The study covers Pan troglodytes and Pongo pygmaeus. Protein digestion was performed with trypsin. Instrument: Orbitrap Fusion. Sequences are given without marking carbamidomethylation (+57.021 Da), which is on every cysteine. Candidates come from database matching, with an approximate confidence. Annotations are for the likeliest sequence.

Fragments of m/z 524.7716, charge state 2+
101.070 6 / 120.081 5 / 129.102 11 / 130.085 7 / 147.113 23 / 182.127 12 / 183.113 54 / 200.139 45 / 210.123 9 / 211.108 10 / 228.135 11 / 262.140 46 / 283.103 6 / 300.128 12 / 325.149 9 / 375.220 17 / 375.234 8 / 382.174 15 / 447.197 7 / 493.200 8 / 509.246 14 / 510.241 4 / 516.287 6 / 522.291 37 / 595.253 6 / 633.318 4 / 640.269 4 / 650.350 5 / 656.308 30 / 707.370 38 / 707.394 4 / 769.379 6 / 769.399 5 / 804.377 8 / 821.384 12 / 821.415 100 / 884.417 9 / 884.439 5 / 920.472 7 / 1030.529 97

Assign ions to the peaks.
y1 147.113, y2 262.140, y3 375.220, y4 522.291, y5 650.350, y6 707.370, y7 821.415, y8 920.472, b2 228.135, y1-H2O 129.102, y1-NH3 130.085, y5-NH3 633.318, y7-NH3 804.377, b2-H2O 210.123, b2-NH3 211.108, b3-NH3 325.149, b4-NH3 382.174, b5-H2O 509.246, b6-H2O 656.308, b7-H2O 769.399, b8-H2O 884.417, a1 101.070, a2 200.139, internal-NGQ 300.128, internal-NGQF 447.197, F immonium 120.081

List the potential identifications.
QVNGQFIDK (confidence 0.99)

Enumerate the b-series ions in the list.
b2.

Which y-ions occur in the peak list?
y1, y2, y3, y4, y5, y6, y7 and y8.

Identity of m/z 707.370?
Identity of m/z 707.370: y6 - the last 6 residues (GQFIDK), charge 1+.

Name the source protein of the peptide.
AKAP4 isoform 1 (CK820_G0047716, A0A2J8JH75, Pan troglodytes), residues 691 to 699; number of other genes with the same peptide: 1.